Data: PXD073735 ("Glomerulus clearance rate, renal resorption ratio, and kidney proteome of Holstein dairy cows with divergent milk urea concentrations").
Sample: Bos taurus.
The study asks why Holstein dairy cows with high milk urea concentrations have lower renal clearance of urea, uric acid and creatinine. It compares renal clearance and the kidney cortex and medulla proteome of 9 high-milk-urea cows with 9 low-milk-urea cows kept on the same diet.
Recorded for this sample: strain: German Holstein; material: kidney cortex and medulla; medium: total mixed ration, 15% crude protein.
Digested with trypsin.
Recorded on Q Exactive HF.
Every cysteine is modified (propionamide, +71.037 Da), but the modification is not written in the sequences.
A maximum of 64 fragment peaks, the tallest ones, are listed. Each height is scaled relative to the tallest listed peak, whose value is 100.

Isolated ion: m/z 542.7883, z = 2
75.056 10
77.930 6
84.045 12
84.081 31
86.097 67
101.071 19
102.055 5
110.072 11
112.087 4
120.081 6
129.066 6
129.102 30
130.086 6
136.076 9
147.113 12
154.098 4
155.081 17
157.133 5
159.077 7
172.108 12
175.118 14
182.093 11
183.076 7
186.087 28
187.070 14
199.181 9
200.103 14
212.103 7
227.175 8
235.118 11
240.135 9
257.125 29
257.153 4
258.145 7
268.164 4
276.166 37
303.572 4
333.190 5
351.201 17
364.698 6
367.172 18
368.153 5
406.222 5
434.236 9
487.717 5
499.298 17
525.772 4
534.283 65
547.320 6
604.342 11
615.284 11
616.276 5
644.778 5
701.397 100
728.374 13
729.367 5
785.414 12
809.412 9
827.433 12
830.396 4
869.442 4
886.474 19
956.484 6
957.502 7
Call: KEVISHDTR [99%]
Modified residues: none | Molecular formula: C45H77N15O16 | Monoisotopic mass: 1083.5673 Da | Intensity explained: 35% | Bonds covered: 6 of 8 | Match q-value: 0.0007 | Protein: NADH-cytochrome b5 reductase 3 (CYB5R3, P07514) | Residues: 50-58 | Species: Bos taurus | Measured neutral mass: 1083.562 Da | Order taken from the database: S5-D7
Peak identities:
75.056 10 none
77.930 6 none
84.045 12 imm. E-H2O
84.081 31 imm. K-NH3
86.097 67 imm. L/I
101.071 19 none
102.055 5 imm. E
110.072 11 imm. H
112.087 4 imm. R-NH3
120.081 6 none
129.066 6 none
129.102 30 none
130.086 6 none
136.076 9 none
147.113 12 none
154.098 4 none
155.081 17 none
157.133 5 none
159.077 7 none
172.108 12 none
175.118 14 y1
182.093 11 none
183.076 7 none
186.087 28 none
187.070 14 none
199.181 9 none
200.103 14 none
212.103 7 none
227.175 8 none
235.118 11 none
240.135 9 b2-H2O
257.125 29 none
257.153 4 none
258.145 7 b2
268.164 4 none
276.166 37 y2
303.572 4 none
333.190 5 none
351.201 17 none
364.698 6 none
367.172 18 none
368.153 5 none
406.222 5 none
434.236 9 none
487.717 5 none
499.298 17 none
525.772 4 none
534.283 65 precursor-NH3²⁺
547.320 6 none
604.342 11 none
615.284 11 y5
616.276 5 none
644.778 5 none
701.397 100 none
728.374 13 y6
729.367 5 none
785.414 12 none
809.412 9 b7
827.433 12 y7
830.396 4 none
869.442 4 none
886.474 19 none
956.484 6 y8
957.502 7 none